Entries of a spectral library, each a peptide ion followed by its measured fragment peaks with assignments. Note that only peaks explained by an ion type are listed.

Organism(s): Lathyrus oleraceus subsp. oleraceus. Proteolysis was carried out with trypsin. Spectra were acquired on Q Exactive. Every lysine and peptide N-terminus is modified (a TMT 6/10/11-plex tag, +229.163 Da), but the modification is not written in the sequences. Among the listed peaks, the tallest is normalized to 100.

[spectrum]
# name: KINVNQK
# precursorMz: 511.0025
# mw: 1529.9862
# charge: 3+
m/z (Th) | height | ion
:-: | :-: | :-:
230.170 | 100 | tag ion
376.275 | 28 | y1
486.324 | 6 | y2-H2O
487.308 | 5 | y2-NH3
504.333 | 11 | y2
559.433 | 51 | a1
587.428 | 50 | b1
601.352 | 6 | y3-NH3
618.377 | 34 | y3
672.517 | 31 | a2
700.514 | 19 | b2
717.446 | 8 | y4
786.559 | 28 | a3
814.553 | 87 | b3
831.486 | 14 | y5
885.628 | 39 | a4
913.626 | 7 | b4
944.574 | 9 | y6
1009.647 | 17 | b5-H2O
1027.671 | 22 | b5
1155.723 | 11 | b6
1530.992 | 67 | p
How sure: 99%

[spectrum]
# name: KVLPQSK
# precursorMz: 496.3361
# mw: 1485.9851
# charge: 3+
m/z (Th) | height | ion
:-: | :-: | :-:
226.118 | 7 | int(PQ)
230.170 | 65 | tag ion
313.150 | 2 | int(PQS)
344.712 | 4 | y4²⁺
376.275 | 17 | y1
463.307 | 33 | y2
512.850 | 5 | b5²⁺
559.433 | 54 | a1
573.356 | 2 | y3-H2O
574.339 | 10 | y3-NH3
587.427 | 85 | b1
591.366 | 14 | y3
658.500 | 100 | a2
671.391 | 2 | y4-NH3
686.497 | 75 | b2
688.418 | 72 | y4
771.589 | 56 | a3
799.581 | 46 | b3
801.500 | 6 | y5
900.571 | 6 | y6
1486.994 | 31 | p
How sure: 99%